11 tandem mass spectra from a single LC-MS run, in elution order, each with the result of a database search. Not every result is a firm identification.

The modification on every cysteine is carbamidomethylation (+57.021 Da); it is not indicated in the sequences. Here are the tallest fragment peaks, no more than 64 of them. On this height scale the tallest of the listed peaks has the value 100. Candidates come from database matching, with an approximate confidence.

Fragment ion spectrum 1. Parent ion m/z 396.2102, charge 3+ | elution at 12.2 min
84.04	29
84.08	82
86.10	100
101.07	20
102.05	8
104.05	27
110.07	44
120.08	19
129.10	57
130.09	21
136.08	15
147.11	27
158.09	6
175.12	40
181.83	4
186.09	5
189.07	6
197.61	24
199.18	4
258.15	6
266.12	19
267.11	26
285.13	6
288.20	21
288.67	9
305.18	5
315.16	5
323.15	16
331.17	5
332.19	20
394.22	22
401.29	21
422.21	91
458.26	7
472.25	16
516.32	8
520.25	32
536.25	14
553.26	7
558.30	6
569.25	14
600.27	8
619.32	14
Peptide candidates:
1. AERENADIIR: probable, 95%
Calculated monoisotopic mass: 1185.6102 Da | Bonds covered: 6 of 9 | Measured neutral mass: 1185.609 Da
Marked peaks: 86.10 [immonium L/I], 175.12 [y1], 84.04 [immonium E-H2O], 401.29 [y3], 288.20 [y2], 600.27 [b5], 516.32 [y4], 102.05 [immonium E], 558.30 [y9 2+], 158.09 [y1-NH3]

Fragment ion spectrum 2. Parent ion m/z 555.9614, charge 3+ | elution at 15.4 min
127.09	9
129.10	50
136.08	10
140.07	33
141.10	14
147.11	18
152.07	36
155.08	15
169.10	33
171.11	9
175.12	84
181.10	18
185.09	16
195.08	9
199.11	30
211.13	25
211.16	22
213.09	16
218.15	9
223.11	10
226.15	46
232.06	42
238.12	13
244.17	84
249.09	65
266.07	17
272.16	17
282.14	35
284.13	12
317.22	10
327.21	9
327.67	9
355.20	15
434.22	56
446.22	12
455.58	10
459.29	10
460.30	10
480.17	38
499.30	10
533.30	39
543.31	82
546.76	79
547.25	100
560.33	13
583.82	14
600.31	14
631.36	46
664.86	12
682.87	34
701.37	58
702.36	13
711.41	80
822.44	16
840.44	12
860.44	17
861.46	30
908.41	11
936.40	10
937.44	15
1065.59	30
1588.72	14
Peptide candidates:
1. ETAPTTPKEPAPTTPK: secure, 99%
Calculated monoisotopic mass: 1664.8621 Da | Bonds covered: 8 of 15 | Organism: Homo sapiens | Measured neutral mass: 1664.862 Da
Marked peaks: 244.17 [y2], 543.31 [y5], 711.41 [y7], 129.10 [y1-H2O], 226.15 [y2-H2O], 533.30 [y10 2+], 682.87 [y13 2+], 1065.59 [y10], 147.11 [y1], 272.16 [y5 2+], 213.09 [b2-H2O], 822.44 [y8-H2O], 355.20 [PKE internal], 583.82 [y11 2+], 284.13 [b3-H2O], 840.44 [y8], 455.58 [y13 3+], 327.21 [y3-H2O]

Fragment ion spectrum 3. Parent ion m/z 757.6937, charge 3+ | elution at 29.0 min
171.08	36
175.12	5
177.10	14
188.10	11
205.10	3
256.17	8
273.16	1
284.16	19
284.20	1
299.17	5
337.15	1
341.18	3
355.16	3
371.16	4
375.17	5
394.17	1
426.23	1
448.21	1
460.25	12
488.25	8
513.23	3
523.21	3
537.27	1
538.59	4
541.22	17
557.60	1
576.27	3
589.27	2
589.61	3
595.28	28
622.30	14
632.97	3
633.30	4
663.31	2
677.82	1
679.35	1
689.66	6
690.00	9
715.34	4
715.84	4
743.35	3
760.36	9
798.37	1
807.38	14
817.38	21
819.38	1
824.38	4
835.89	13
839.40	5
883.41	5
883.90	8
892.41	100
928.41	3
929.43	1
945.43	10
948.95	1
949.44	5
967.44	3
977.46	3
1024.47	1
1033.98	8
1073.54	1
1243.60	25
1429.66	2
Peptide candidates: unassigned
Measured neutral mass: 2270.059 Da

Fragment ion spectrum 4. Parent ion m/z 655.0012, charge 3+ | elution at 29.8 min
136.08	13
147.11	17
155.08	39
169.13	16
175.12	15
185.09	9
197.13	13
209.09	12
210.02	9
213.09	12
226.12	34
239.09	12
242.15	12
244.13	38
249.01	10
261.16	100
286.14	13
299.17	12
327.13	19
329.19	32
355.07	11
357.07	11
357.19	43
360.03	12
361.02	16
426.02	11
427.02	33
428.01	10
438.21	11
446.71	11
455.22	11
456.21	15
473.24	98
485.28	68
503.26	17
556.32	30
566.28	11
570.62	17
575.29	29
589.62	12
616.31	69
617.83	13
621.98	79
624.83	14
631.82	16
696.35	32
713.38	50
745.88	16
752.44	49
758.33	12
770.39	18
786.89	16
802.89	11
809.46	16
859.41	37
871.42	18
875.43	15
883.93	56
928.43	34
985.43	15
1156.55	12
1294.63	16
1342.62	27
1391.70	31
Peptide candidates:
1. VPGHEDRVTISGLEPDNK: probable, 90%
Calculated monoisotopic mass: 1961.9807 Da | Bonds covered: 9 of 17 | Organism: Homo sapiens | Measured neutral mass: 1961.982 Da
Marked peaks: 261.16 [y2], 473.24 [y4], 621.98 [y17 3+], 883.93 [y16 2+], 244.13 [y2-NH3], 859.41 [y8], 327.13 [PDN internal], 147.11 [y1], 570.62 [y15 3+], 745.88 [b14 2+], 169.13 [a2], 786.89 [y14 2+], 875.43 [y16-NH3 2+], 456.21 [y4-NH3], 624.83 [b12 2+], 197.13 [b2], 589.62 [y16 3+], 455.22 [y4-H2O]

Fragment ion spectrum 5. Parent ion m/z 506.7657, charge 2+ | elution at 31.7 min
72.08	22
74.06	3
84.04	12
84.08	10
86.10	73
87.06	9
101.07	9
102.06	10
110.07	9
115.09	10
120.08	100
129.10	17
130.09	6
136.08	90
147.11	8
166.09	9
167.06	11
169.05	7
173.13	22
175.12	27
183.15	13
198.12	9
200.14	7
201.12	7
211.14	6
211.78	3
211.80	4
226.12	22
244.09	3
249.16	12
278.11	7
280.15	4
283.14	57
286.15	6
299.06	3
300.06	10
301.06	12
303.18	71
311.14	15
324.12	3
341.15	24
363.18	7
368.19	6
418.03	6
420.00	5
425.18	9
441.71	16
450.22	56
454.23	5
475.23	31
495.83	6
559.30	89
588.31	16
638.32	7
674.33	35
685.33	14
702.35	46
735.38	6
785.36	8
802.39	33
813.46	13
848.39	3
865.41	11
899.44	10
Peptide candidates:
1. LPQDPVGMR: secure, 99%
Calculated monoisotopic mass: 1011.5172 Da | Bonds covered: 6 of 8 | Organism: Homo sapiens | Measured neutral mass: 1011.517 Da
Marked peaks: 559.30 [y5], 86.10 [immonium L/I], 450.22 [y8 2+], 674.33 [y6], 802.39 [y7], 175.12 [y1], 341.15 [PQD internal], 72.08 [immonium V], 441.71 [y8-NH3 2+], 183.15 [a2], 84.04 [immonium Q-NH3], 899.44 [y8], 101.07 [immonium Q], 785.36 [y7-NH3], 363.18 [y3], 211.14 [b2], 454.23 [b4], 280.15 [y5 2+]
Likely also present: FYNIGDQR (2+, m/z 506.75): 303.18 [y2], 311.14 [b2], 425.18 [b3], 475.23 [y4], 588.31 [y5], 702.35 [y6], 865.41 [y7]

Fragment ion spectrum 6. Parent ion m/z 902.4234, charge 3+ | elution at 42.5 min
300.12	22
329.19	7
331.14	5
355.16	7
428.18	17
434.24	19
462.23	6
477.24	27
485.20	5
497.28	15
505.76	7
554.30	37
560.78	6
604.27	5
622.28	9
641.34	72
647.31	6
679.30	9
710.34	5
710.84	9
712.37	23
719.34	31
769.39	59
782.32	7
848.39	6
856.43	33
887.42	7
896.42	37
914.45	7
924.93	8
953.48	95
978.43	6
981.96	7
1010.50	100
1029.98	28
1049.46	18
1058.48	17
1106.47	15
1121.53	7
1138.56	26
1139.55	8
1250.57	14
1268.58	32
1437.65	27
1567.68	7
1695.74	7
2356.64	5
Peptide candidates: unassigned
Measured neutral mass: 2704.248 Da

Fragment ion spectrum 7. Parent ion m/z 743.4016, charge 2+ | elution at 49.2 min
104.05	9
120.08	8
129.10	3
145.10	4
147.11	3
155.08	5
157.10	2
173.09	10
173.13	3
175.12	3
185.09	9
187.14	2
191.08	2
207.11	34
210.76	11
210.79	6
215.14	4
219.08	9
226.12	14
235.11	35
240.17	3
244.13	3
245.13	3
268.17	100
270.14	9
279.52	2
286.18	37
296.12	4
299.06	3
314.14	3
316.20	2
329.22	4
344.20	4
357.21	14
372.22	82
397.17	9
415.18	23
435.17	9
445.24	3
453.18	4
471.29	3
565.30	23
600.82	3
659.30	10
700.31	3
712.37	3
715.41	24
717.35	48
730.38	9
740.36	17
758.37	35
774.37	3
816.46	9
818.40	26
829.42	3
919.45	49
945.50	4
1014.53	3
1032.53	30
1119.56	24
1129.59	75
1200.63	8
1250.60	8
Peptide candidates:
1. ATLAPSETPFVPQK: secure, 99%
Calculated monoisotopic mass: 1484.7875 Da | Bonds covered: 10 of 13 | Organism: Homo sapiens | Measured neutral mass: 1484.789 Da
Marked peaks: 268.17 [b3-H2O], 372.22 [y3], 1129.59 [y10], 286.18 [b3], 1032.53 [y9], 715.41 [y6], 415.18 [PSET internal], 565.30 [y10 2+], 226.12 [PQ internal], 357.21 [b4], 173.09 [b2], 659.30 [PSETPF internal], 816.46 [y7], 185.09 [PS internal], 1200.63 [y11], 120.08 [immonium F], 155.08 [b2-H2O], 215.14 [TL internal], 945.50 [y8], 145.10 [a2], 344.20 [PFV internal], 329.22 [a4], 296.12 [PSE-H2O internal], 445.24 [TPFV internal], 1014.53 [y9-H2O], 147.11 [y1], 129.10 [y1-H2O], 245.13 [PF internal], 600.82 [y11 2+], 471.29 [y4], 314.14 [PSE internal], 157.10 [PS-CO internal], 187.14 [TL-CO internal]
Likely also present: SFMSLTTPTQSER (2+, m/z 742.86): 175.12 [y1], 235.11 [b2], 453.18 [b4], 717.35 [y6], 818.40 [y7], 919.45 [y8], 1119.56 [y10], 1250.60 [y11]

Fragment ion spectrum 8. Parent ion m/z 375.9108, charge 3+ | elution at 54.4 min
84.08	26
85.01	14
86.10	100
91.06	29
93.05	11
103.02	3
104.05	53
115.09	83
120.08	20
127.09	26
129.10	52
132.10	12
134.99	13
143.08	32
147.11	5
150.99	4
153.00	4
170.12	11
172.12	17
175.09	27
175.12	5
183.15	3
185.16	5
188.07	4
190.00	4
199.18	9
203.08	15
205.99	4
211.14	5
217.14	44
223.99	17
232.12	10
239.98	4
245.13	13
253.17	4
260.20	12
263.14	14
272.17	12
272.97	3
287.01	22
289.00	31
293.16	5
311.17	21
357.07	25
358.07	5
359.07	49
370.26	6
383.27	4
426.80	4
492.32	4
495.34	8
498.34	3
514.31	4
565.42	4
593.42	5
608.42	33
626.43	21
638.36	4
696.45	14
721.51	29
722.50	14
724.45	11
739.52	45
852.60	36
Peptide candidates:
1. AAMLIRPLKL: secure, 99%
Calculated monoisotopic mass: 1124.7104 Da | Bonds covered: 6 of 9 | Organism: Homo sapiens | Measured neutral mass: 1124.711 Da
Marked peaks: 86.10 [immonium L/I], 115.09 [a2], 104.05 [immonium M], 739.52 [y6], 852.60 [y7], 143.08 [b2], 84.08 [immonium K-NH3], 626.43 [y5], 260.20 [y2], 132.10 [y1], 495.34 [RPLK internal], 370.26 [y6 2+], 514.31 [MLIR internal], 492.32 [y8 2+], 383.27 [LIR internal], 426.80 [y7 2+]

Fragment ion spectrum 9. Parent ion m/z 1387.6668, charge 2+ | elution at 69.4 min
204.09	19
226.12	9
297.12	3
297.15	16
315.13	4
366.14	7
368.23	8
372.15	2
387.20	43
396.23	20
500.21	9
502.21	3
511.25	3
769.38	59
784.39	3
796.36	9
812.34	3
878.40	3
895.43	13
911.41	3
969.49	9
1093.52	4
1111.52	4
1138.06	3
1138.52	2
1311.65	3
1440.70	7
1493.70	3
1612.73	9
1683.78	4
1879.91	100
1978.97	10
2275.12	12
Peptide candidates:
1. DAQGQPQAVPVAGDENEVTVPGLDPDR: probable, 90%
Calculated monoisotopic mass: 2773.3155 Da | Bonds covered: 12 of 26 | Organism: Homo sapiens | Measured neutral mass: 2773.319 Da
Marked peaks: 1879.91 [y18], 769.38 [y7], 387.20 [y3], 396.23 [PQAV internal], 297.15 [PQA internal], 895.43 [b9], 2275.12 [y22], 1978.97 [y19], 226.12 [QP internal], 969.49 [y9], 796.36 [b8], 1612.73 [y15], 500.21 [b5], 1440.70 [y13], 315.13 [b3], 1683.78 [y16], 297.12 [b3-H2O], 1138.06 [y22 2+], 878.40 [b9-NH3], 1311.65 [y12], 372.15 [b4]

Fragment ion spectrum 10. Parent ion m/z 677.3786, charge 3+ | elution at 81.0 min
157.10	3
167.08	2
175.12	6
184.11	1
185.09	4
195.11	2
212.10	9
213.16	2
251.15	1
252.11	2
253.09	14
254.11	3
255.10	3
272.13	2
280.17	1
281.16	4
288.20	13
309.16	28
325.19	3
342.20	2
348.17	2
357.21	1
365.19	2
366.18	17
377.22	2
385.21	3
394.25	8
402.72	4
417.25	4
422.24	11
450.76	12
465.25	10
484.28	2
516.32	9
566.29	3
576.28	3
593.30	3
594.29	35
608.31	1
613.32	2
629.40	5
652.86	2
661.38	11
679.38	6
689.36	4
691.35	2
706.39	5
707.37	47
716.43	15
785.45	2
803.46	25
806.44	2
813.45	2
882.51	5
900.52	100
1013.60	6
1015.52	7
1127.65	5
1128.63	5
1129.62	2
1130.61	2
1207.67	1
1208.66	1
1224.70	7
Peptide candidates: no reliable match
Measured neutral mass: 2029.114 Da

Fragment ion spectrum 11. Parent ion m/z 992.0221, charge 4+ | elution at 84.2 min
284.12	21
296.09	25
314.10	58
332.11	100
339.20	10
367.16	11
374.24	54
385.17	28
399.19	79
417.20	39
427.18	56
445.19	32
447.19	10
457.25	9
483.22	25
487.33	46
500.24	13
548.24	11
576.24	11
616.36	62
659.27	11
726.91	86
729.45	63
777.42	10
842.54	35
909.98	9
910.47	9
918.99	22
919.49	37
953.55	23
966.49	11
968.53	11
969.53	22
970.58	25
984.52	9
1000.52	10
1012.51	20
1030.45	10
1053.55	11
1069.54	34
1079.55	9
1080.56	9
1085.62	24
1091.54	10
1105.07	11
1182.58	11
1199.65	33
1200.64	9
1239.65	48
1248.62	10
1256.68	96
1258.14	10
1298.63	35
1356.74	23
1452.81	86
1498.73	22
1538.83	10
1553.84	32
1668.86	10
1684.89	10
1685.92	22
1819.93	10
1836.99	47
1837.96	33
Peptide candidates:
1. ESDIMTTNGVIHVVDKLLYPADTPVGNDQLLEILNK: probable, 90%
Calculated monoisotopic mass: 3964.0503 Da | Bonds covered: 17 of 35 | Organism: Homo sapiens | Measured neutral mass: 3964.059 Da
Marked peaks: 332.11 [b3], 1256.68 [y11], 726.91 [y13 2+], 1452.81 [y13], 729.45 [y6], 616.36 [y5], 314.10 [b3-H2O], 427.18 [b4-H2O], 374.24 [y3], 1239.65 [y11-NH3], 1836.99 [y17], 487.33 [y4], 417.20 [a4], 919.49 [y17 2+ isotope], 842.54 [y7], 1199.65 [y10], 1553.84 [y14], 445.19 [b4], 385.17 [PADT internal], 970.58 [y8], 483.22 [PVGND internal], 1085.62 [y9], 918.99 [y17 2+], 284.12 [PAD internal], 548.24 [a5], 576.24 [b5], 1105.07 [b20-NH3 2+], 659.27 [b6-H2O], 1819.93 [y17-NH3], 1030.45 [b10-H2O], 1668.86 [y15], 777.42 [y14 2+], 1248.62 [b23-NH3 2+], 447.19 [SDIM internal], 1000.52 [y18 2+], 910.47 [y17-NH3 2+], 909.98 [y17-H2O 2+], 1079.55 [b30 3+]

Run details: Organism(s): Homo sapiens. The proteins were cleaved with trypsin. The instrument in this experiment was Q Exactive HF; ions were fragmented by HCD.